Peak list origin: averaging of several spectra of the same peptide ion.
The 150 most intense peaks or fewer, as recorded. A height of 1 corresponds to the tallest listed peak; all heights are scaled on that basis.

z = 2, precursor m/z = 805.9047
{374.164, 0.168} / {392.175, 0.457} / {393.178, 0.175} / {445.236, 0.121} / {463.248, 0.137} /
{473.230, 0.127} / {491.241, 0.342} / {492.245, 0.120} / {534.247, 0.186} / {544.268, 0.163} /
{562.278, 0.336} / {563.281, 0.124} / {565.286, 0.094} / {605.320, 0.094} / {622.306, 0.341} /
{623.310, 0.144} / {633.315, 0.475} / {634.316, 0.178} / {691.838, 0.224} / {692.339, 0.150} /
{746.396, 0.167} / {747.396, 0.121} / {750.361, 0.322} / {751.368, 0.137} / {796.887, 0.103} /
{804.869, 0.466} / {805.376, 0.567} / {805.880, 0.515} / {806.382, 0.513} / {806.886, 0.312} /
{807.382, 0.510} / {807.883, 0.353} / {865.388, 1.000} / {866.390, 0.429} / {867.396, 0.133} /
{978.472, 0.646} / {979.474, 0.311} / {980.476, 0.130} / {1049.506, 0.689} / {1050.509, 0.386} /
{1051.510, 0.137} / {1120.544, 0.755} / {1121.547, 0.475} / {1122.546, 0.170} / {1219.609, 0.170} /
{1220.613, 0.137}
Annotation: 374.16 b3-H2O, 392.18 b3, 393.18 b3 iso1, 463.25 a4, 473.23 b4-H2O, 491.24 b4, 492.25 b4 iso1, 544.27 b5-H2O, 562.28 b5, 563.28 b5 iso1, 565.29 y5, 605.32 a6, 622.31 y6, 623.31 y6 iso1, 633.32 b6, 634.32 b6 iso1, 691.84 y13^2, 692.34 y13^2 iso1, 746.40 b7, 747.40 b7 iso1, 750.36 y7, 751.37 y7 iso1, 796.89 p-H2O^2, 865.39 y8, 866.39 y8 iso1, 867.40 y8 iso2, 978.47 y9, 979.47 y9 iso1, 980.48 y9 iso2, 1049.51 y10, 1050.51 y10 iso1, 1051.51 y10 iso2, 1120.54 y11, 1121.55 y11 iso1, 1122.55 y11 iso2, 1219.61 y12, 1220.61 y12 iso1
Best candidate: EVYVAAIDQGTTSTR - 0.99
PTMs: none
Chemical formula: C68H111N19O26
Share of listed intensity explained: 74%
Bond coverage: 9 of 14
Residues whose order the peaks leave open: E1-V2, T11-R15

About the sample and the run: The specimen is from Zea mays. The data were collected using CID fragmentation.